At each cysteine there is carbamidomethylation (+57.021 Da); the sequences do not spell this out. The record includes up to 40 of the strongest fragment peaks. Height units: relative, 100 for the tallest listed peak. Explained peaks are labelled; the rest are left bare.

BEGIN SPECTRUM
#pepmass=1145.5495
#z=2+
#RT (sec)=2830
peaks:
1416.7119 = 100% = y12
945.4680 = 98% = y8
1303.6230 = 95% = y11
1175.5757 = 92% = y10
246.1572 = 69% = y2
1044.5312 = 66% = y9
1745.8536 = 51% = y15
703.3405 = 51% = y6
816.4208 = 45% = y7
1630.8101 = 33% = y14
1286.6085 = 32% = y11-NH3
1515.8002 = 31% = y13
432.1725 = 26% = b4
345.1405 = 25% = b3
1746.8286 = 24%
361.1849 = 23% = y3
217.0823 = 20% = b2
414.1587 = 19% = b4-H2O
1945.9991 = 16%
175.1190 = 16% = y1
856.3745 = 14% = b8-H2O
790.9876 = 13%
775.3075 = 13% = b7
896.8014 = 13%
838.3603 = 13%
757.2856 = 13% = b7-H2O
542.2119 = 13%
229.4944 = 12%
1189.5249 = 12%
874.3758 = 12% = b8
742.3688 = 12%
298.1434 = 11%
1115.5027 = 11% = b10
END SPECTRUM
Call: TDQSLDDVLQMVELNLDDAR [0.99]
PTMs: none | Chemical formula: C94H156N26O38S | Mass error: +2.2 ppm | Cleavages seen: 16 of 19 | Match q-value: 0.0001

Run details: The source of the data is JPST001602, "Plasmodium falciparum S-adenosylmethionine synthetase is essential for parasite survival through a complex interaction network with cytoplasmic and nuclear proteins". Conditions of this sample: organism: Plasmodium falciparum; strain: NF54; extract: streptavidin pull-down of biotinylated proteins; method: nanoLC-MS/MS Orbitrap Exploris 480 DDA positive mode. Digestion enzyme: trypsin. Fragmented using HCD.